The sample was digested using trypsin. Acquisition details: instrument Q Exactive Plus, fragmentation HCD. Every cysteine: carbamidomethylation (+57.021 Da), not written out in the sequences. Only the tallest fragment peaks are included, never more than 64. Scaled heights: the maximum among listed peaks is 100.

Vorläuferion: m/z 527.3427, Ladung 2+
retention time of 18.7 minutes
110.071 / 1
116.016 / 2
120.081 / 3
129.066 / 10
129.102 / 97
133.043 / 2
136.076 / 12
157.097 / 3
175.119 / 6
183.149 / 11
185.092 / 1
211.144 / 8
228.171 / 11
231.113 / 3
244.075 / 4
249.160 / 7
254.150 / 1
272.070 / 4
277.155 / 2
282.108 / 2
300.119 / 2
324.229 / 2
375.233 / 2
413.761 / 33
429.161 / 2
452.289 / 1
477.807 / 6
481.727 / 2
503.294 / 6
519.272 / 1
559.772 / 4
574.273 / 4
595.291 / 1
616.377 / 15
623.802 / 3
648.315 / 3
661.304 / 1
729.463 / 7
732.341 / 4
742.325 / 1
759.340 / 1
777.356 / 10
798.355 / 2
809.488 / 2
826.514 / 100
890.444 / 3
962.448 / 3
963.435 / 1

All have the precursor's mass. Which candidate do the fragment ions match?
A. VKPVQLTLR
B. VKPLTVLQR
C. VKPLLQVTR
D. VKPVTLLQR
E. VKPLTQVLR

C: VKPLLQVTR.

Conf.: 99%
Fragment annotation: 175.12 (y1); 211.14 (b2-NH3); 228.17 (b2); 324.23 (internal-PLL); 375.23 (y3); 413.76 (y7^2+); 452.29 (internal-PLLQ); 477.81 (y8^2+); 503.29 (y4); 616.38 (y5); 729.46 (y6); 809.49 (y7-NH3); 826.51 (y7)